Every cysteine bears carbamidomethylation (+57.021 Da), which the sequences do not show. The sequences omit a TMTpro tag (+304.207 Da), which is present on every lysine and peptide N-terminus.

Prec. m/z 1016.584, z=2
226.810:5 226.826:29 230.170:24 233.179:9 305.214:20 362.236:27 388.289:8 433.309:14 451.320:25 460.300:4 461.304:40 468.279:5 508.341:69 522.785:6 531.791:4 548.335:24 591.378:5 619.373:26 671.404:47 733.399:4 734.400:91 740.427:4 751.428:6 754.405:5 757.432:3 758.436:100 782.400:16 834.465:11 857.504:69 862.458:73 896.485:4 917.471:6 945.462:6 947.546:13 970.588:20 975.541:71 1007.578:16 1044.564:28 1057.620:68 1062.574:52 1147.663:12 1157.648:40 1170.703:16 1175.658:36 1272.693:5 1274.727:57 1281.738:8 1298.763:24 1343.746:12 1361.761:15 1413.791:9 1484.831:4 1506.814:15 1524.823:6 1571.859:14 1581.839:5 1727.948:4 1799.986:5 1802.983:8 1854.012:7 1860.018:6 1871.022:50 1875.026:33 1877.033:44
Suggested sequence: GVSADQISIVSYGK
P(correct): 0.99
Modifications: only the fixed ones
Formula: C78[13C]14H152N18[15N]4O28
Bonds covered: 13 of 13
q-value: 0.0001
Precursor neutral mass: 2031.153 Da
Peak annotations:
758.44  y4
734.40  b5
862.46  b6
975.54  b7
857.50  y5
508.34  y2
1057.62  y7
1274.73  b10
1062.57  b8
671.40  y3
461.30  b2
1157.65  b9-18
1175.66  b9
1044.56  b8-18
362.24  b1
619.37  b4
451.32  y1
548.34  b3
1298.76  y9
970.59  y6
305.21  tag ion
1007.58  parent-18^2
1170.70  y8
1361.76  b11
1506.81  b12-18
1571.86  y12
433.31  a2
947.55  a7
1343.75  b11-18
1147.66  a9
834.47  a6
1413.79  y10
1281.74  y9-17
1524.82  b12
1581.84  b13
591.38  a4
1484.83  y11
740.43  y4-18

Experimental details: Proteolytic enzyme: trypsin. Mass spectrometer used: Orbitrap Fusion Lumos.